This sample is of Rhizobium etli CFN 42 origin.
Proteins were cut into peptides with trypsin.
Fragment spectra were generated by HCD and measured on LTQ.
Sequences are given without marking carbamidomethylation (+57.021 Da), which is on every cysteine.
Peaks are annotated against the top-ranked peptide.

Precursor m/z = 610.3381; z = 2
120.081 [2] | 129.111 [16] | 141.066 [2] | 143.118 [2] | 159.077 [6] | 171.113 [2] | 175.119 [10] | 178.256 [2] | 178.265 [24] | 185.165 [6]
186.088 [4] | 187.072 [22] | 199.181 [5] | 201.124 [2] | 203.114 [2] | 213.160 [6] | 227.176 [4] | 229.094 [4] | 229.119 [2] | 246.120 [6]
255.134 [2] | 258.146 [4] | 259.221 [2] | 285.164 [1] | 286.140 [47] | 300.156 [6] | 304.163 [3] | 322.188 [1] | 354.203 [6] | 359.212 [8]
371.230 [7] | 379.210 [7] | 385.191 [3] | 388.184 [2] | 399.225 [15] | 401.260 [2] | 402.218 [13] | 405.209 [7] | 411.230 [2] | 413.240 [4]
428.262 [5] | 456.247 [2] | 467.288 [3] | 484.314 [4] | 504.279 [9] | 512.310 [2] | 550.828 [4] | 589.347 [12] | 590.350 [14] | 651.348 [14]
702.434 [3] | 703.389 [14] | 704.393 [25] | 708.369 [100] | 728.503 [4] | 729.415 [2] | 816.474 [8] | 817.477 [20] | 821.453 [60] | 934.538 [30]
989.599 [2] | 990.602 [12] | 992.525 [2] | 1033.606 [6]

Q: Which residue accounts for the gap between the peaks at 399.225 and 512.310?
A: The residue matching the gap of 113.085 is leucine or isoleucine (L/I), residue mass 113.084.

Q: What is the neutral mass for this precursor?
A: Neutral mass: 1218.662 Da; formula: (m/z − 1.00728) × 2.

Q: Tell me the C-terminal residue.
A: Arginine, R.

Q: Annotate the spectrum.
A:
175.119 y1
304.163 y2
405.209 y3
504.279 y4
651.348 y5
708.369 y6
821.453 y7
411.230 y7(2+)
934.538 y8
1033.606 y9
187.072 b2
286.140 b3
399.225 b4
512.310 b5
388.184 y3-17
159.077 a2
258.146 a3
371.230 a4
484.314 a5
143.118 int LG-28
171.113 int LG
185.165 int VL-28
199.181 int LL-28
201.124 int VT
213.160 int VL
227.176 int LL
229.119 int EV
120.081 imm. F

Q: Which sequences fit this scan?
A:
1. GEVLLGFVTER	0.99

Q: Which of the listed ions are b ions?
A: b2, b3, b4 and b5.